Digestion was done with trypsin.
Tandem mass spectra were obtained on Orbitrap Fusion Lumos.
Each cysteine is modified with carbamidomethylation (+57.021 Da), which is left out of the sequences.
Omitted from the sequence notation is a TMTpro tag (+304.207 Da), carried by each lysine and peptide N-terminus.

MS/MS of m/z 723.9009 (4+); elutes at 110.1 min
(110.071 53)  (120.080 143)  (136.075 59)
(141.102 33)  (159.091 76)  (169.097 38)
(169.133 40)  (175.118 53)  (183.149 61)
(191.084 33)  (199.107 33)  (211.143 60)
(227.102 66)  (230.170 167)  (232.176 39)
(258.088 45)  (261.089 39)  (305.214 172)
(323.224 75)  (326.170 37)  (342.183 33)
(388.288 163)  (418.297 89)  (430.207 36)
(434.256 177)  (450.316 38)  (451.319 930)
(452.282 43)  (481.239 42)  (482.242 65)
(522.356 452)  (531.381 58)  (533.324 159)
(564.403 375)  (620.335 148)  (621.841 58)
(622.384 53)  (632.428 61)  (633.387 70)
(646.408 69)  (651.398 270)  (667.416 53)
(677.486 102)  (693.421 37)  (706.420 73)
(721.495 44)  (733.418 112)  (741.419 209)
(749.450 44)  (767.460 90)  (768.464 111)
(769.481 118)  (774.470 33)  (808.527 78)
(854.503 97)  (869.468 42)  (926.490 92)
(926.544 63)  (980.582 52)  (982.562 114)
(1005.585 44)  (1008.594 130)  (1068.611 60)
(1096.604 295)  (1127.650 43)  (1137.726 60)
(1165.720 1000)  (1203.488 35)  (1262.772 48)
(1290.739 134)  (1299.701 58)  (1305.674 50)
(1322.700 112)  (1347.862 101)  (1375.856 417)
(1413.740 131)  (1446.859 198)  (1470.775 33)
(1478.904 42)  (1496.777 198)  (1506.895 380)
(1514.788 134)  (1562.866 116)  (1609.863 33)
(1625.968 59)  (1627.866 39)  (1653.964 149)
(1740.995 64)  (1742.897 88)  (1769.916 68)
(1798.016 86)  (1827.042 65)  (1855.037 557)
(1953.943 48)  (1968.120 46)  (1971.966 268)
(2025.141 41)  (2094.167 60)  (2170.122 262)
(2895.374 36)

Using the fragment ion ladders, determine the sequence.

Neutral precursor mass: 2891.574 Da, from m/z 723.9009 at charge 4+.

y series | from C-terminus | start H2O + H+ (19.018):
y1 451.319: +432.301 = K(+304.21)
y2 564.403: +113.084 = L/I
y3 677.486: +113.083 = L/I
y4 808.527: +131.041 = M
From the end of the y ladder to the whole peptide (MH+): 2084.05 = a gap (residues unknown)

The b-ion series, read from the N-terminus, with a start of 1.007 (one proton):
b1 418.297: +417.290 = L/I with the terminal +304.21
b2 531.381: +113.084 = L/I
b3 632.428: +101.047 = T
b4 769.481: +137.053 = H
b6 980.582: +211.101 = a gap that fits N + P (order open)
b7 1127.650: +147.068 = F
b9 1299.701: +172.051 = a gap that fits D + G (order open)
b10 1413.740: +114.039 = N
b11 1514.788: +101.048 = T
b12 1627.866: +113.078 = L/I
b13 1742.897: +115.031 = D
b15 1971.966: +229.069 = a gap that fits D + N (order open)

The complement of y 808.527 lies 113.10 from b 1971.966: L/I

What the steps support is LLTH(211.101 Da)F(172.051 Da)NTLD(229.069 Da)LMLLK; they leave the rest open. Read L as L or I.

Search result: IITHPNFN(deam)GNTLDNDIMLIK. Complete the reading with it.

211.101: PN, 211.096 by calculation
172.051: N(deam)G, 172.048 by calculation
229.069: ND, 229.070 by calculation
The whole peptide comes to 2891.571 Da, against 2891.574 measured.

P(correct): 0.98
Assigned peaks: y(1) 451.32; y(2) 564.40; y(3) 677.49; y(4) 808.53; b(1) 418.30; b(2) 531.38; b(3) 632.43; b(4) 769.48; b(6) 980.58; b(7) 1127.65; b(8)²⁺ 621.84; b(9) 1299.70; b(10) 1413.74; b(11) 1514.79; b(12) 1627.87; b(13) 1742.90; b(15) 1971.97; b(11)-H2O 1496.78; b(12)-H2O 1609.86; b(15)-H2O 1953.94; immonium H 110.07; immonium F 120.08; whole tag 305.21